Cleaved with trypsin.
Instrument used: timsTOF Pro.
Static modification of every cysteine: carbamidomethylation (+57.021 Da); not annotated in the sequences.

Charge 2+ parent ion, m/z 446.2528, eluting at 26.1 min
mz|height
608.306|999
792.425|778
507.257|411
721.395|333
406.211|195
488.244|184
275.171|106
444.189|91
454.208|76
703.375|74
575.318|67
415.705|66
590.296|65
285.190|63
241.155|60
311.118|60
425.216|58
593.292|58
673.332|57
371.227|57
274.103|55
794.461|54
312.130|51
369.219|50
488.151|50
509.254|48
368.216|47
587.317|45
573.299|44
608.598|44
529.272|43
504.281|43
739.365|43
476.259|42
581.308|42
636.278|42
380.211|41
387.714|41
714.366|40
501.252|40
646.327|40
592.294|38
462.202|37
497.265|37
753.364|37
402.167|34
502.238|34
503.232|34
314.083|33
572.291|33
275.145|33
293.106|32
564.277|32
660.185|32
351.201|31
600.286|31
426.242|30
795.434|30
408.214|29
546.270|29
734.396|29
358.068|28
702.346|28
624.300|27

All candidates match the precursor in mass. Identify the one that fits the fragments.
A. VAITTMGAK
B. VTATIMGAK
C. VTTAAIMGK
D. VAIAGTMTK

Answer: A

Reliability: 0.99
Matched peaks: 275.171 [y3]; 387.714 [y8-H2O^2+]; 406.211 [y4]; 507.257 [y5]; 590.296 [y6-H2O]; 608.306 [y6]; 703.375 [y7-H2O]; 721.395 [y7]; 792.425 [y8]